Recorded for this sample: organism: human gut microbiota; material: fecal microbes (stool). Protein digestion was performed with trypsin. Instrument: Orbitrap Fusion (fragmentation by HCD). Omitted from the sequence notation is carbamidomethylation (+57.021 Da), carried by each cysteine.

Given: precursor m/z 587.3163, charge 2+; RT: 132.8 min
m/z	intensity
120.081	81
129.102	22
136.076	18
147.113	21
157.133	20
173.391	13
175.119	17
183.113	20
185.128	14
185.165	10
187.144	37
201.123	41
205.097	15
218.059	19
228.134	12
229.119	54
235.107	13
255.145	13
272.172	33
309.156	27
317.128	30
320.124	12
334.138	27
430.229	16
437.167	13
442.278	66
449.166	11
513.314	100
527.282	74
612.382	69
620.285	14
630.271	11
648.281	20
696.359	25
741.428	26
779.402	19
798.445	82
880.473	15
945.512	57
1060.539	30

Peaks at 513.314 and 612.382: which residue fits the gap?
Observed difference: 99.068. Matching residue: valine (V). Residue mass: 99.068.

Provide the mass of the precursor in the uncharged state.
Using (m/z − 1.00728) × 2, the mass is 1172.618 Da.

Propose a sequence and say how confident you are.
1) LDFGEVAGLPR, almost certain, 99%

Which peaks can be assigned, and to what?
120.081 (Imm-F), 175.119 (y1), 201.123 (a2), 205.097 (FG internal), 228.134 (VAG internal), 229.119 (b2), 255.145 (y2-17), 272.172 (y2), 320.124 (DFG internal), 334.138 (FGE internal), 442.278 (y4), 449.166 (DFGE internal), 513.314 (y5), 612.382 (y6), 741.428 (y7), 798.445 (y8), 945.512 (y9), 1060.539 (y10)

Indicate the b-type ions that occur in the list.
b2.

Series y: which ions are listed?
y1, y2, y4, y5, y6, y7, y8, y9 and y10.

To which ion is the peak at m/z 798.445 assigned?
The ion y8 accounts for m/z 798.445: the last 8 residues (GEVAGLPR), charge 1+.

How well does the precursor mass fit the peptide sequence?
Against the calculated m/z of 587.3168, the error is -0.8 ppm.